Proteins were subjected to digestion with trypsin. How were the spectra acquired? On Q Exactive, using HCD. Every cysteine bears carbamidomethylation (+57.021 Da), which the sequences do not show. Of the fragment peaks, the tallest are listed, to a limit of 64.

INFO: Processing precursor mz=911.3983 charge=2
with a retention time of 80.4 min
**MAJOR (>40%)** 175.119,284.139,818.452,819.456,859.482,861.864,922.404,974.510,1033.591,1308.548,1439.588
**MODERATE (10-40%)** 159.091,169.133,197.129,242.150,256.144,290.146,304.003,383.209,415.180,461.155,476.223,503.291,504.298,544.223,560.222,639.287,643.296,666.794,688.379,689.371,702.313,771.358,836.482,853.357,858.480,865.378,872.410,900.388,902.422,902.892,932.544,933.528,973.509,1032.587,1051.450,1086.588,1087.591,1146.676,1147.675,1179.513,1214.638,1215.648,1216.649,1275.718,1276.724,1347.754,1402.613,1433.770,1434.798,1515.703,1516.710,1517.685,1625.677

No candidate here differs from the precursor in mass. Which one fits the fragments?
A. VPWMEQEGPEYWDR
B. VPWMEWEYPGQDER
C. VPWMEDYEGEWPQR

Candidate A. Per candidate, the matched b and y ions number 17 for A, 9 for B and 9 for C.

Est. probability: 99%
Peak annotations: 175.119 y1, 290.146 y2, 476.223 y3, 639.287 y4, 865.378 y6, 922.404 y7, 1051.450 y8, 1179.513 y9, 1308.548 y10, 1439.588 y11, 1625.677 y12, 861.864 y13 2+, 197.129 b2, 383.209 b3, 643.296 b5, 771.358 b6, 900.388 b7, 853.357 y13-NH3 2+, 169.133 a2, 902.892 precursor-NH3 2+, 415.180 int PWM, 544.223 int PWME, 159.091 imm W